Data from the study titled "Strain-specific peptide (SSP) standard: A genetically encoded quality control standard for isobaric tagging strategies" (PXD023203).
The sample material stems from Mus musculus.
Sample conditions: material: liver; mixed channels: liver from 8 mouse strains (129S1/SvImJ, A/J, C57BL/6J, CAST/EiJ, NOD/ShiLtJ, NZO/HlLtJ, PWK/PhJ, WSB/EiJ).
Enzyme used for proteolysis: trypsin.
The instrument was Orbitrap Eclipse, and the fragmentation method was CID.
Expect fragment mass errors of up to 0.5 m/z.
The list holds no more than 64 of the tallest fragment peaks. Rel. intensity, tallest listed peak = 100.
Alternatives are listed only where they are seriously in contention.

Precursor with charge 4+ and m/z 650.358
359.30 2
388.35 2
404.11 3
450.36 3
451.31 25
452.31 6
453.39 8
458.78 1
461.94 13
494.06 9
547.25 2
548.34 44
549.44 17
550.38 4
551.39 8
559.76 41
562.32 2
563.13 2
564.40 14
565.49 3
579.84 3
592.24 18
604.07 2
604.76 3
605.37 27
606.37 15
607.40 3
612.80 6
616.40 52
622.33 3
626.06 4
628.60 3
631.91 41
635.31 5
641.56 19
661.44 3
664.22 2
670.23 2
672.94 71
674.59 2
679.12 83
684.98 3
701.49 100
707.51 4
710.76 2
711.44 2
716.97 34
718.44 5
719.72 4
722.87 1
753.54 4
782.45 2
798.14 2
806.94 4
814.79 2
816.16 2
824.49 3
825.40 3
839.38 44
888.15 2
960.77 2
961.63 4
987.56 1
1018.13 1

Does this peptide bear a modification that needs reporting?
Yes. Present: a TMTpro tag on the N-terminus and a TMTpro tag on K17.

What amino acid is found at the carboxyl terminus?
Lysine (K)

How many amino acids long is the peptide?
Residue count: 17.

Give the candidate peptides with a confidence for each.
{"[+304.2071]-VYGTVYHMIHGNPFNLK[+304.2071]": "high, 99%"}

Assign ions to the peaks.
{"y1": 451.31, "y1 iso1": 452.31, "y5^2": 461.94, "b12^3": 559.76, "y2": 564.40, "y2 iso1": 565.49, "b13^3 or y12^3": 592.24, "b8^2": 628.60, "y3-NH3": 661.44, "b15^3": 679.12, "b9^2": 684.98, "b16^3": 716.97, "b10^2": 753.54, "b5": 824.49, "y4": 825.40, "b12^2": 839.38}

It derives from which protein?
Glycine N-acyltransferase (Glyat, Q91XE0), residues 28 to 44.

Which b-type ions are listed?
b5, b8, b9, b10, b12, b15 and b16.

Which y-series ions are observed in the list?
y1, y2, y4 and y5.